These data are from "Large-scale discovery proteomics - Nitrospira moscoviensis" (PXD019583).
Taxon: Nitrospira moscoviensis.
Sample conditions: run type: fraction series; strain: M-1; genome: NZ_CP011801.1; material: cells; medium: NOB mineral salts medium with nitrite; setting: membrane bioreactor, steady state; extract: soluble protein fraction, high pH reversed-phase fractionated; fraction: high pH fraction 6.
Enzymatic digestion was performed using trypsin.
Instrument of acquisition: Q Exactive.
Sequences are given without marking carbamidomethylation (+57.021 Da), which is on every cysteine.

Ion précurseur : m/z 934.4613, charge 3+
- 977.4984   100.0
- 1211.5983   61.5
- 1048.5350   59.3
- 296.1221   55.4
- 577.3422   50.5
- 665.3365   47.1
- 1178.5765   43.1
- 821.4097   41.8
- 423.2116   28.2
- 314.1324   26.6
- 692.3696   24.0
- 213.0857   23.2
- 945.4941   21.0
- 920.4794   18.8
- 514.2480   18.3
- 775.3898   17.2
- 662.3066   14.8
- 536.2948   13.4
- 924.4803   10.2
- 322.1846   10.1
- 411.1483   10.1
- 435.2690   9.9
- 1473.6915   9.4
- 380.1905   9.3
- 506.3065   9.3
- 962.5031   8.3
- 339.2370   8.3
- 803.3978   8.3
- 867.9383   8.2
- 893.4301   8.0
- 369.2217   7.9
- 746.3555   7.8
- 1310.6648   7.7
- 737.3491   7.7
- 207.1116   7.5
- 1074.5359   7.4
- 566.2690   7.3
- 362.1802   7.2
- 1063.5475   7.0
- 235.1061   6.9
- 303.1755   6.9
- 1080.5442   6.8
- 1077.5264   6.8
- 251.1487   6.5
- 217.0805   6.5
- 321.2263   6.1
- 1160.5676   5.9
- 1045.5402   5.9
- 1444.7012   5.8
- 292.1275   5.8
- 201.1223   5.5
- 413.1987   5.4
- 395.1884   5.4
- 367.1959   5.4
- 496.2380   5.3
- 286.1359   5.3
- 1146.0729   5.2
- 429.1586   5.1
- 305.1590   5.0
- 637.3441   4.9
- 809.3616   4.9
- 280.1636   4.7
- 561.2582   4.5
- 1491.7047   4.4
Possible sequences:
1) VWHLEPSLTDPDTVYAGVEDAALFR: 99%
Mods: none
Molecular formula: C128H189N31O40
Precursor mass error: -3.1 ppm
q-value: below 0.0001
Protein match: Exo-alpha-sialidase (NITMOv2_0447, A0A0K2G7E8)
Position in protein: 128-152
Species: Nitrospira moscoviensis
Precursor neutral mass: 2800.362 Da
Residues whose order the peaks leave open: V1-H3, P6-L8, P11-T13, F24-R25
Marked peaks: 322.1846 y2, 435.2690 y3, 506.3065 y4, 577.3422 y5, 692.3696 y6, 821.4097 y7, 920.4794 y8, 977.4984 y9, 1048.5350 y10, 1211.5983 y11, 1310.6648 y12, 423.2116 b3, 536.2948 b4, 665.3365 b5, 962.5031 b8, 1063.5475 b9, 1178.5765 b10, 1491.7047 b13, 746.3555 b13^2+, 305.1590 y2-NH3, 803.3978 y7-H2O, 1045.5402 b9-H2O, 1160.5676 b10-H2O, 1473.6915 b13-H2O, 737.3491 b13-H2O^2+, 637.3441 a5, 201.1223 internal SL, 207.1116 internal YA-CO, 213.0857 internal DP, 217.0805 internal TD, 235.1061 internal YA, 251.1487 internal HL, 286.1359 internal GVE, 292.1275 internal YAG, 296.1221 internal EPS-H2O, 314.1324 internal EPS, 362.1802 internal HLE-H2O, 380.1905 internal HLE, 413.1987 internal PDTV, 429.1586 internal TDPD, 514.2480 internal PSLTD, 566.2690 internal WHLE
Further peaks fit a co-eluting peptide: KPIPGQNDLFETVTHGLPGSAMPSWEGILTEEQR, 4+, precursor 934.46. Ions: 303.1755 y2, 339.2370 b3, 561.2582 y4, 662.3066 y5, 775.3898 y6, 945.4941 y8, 1074.5359 y9, 1444.7012 y12